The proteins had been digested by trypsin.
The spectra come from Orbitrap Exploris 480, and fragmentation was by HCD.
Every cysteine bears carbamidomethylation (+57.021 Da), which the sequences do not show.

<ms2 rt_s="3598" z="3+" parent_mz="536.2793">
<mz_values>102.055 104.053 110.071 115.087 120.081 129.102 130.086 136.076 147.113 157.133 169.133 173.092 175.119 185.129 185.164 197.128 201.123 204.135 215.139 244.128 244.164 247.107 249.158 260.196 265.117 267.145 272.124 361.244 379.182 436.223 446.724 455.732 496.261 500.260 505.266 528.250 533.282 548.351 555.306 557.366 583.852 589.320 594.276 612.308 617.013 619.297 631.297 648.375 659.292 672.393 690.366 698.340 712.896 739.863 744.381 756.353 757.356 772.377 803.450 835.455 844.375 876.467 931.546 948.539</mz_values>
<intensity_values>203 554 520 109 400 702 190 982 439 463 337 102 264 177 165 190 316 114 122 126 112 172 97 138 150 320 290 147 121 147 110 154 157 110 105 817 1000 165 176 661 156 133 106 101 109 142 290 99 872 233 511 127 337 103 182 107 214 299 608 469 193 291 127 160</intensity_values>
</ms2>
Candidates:
1. RAENGMIYDPVTIK 99%
Mods: none
Precursor error: -1.5 ppm
Explained intensity: 42%
Cleavages seen: 8 of 13
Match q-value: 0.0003
Residues the ladder does not order: R1-G5, P10-V11
Annotated peaks: imm Y (136.076); b(6) (659.292); b(5) (528.250); y(1)-H2O (129.102); y(5) (557.366); imm M (104.053); y(7) (835.455); y(1) (147.113); b(7) (772.377); a(6) (631.297); y(6) (672.393); imm E (102.055); y(1)-NH3 (130.086); a(7) (744.381); y(8) (948.539); y(3) (361.244); y(2) (260.196); a(5) (500.260)